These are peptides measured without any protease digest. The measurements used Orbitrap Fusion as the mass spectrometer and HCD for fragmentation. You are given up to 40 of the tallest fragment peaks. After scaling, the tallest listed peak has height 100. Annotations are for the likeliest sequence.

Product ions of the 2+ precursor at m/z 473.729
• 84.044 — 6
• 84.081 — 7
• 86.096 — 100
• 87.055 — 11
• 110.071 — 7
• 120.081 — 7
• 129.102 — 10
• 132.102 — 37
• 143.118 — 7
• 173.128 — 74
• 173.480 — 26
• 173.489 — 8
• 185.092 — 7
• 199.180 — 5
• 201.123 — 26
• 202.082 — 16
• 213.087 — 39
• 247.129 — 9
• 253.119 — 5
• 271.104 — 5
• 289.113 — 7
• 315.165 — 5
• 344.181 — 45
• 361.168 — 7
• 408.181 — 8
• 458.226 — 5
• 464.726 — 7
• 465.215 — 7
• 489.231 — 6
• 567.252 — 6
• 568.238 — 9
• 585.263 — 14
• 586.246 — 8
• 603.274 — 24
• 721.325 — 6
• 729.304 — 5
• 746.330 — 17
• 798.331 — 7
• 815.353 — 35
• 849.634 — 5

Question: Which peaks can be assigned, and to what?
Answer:
132.102,y1
247.129,y2
344.181,y3
458.226,y4
746.330,y7
201.123,b2
489.231,b5
603.274,b6
815.353,b8
729.304,y7-NH3
585.263,b6-H2O
586.246,b6-NH3
798.331,b8-NH3
173.128,a2
464.726,p-H2O 2+
465.215,p-NH3 2+
185.092,internal-PD-CO
202.082,internal-SN
213.087,internal-PD
271.104,internal-SNS-H2O
289.113,internal-SNS
315.165,internal-LSN
86.096,L/I immonium
87.055,N immonium

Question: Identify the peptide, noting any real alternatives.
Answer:
1) SLSNSNPDI | 0.99

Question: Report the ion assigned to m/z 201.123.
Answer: m/z 201.123: b2, the first 2 residues (SL), charge 1+.